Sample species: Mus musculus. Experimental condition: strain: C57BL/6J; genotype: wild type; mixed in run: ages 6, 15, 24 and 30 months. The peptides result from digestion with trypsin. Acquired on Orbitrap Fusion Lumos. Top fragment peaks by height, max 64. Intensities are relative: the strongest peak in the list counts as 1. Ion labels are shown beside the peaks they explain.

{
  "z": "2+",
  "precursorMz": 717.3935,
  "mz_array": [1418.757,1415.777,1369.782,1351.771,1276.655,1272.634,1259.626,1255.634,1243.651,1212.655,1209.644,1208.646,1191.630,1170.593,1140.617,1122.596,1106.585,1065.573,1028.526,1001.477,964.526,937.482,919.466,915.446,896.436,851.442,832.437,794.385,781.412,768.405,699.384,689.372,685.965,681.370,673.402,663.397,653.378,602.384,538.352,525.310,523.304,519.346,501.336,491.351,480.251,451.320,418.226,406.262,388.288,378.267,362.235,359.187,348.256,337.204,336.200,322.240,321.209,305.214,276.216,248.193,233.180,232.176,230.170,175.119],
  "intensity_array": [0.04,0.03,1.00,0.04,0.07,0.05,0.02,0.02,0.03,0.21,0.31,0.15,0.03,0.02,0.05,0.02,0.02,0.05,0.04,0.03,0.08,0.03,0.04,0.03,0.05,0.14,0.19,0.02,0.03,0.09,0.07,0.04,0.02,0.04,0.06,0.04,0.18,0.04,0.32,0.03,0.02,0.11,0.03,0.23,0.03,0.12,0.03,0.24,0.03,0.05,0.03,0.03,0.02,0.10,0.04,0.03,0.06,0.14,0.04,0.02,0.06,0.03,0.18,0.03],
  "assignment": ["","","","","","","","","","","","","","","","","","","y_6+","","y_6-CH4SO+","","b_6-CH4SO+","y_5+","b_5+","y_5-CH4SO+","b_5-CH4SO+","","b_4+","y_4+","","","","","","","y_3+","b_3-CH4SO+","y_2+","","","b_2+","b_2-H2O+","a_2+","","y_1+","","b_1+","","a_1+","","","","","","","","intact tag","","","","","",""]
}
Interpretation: [+304.2071]-TIM[+15.9949]DDSK[+304.2071] [0.99]
Mods: a TMTpro tag on the N-terminus, oxidation on M3 and a TMTpro tag on K7; Intensity explained: 39%; Bonds covered: 6 of 6; Protein: Neuropilin-1 (Nrp1, P97333); Species: Mus musculus; Neutral mass: 1432.772 Da; Stretches of unproven order: none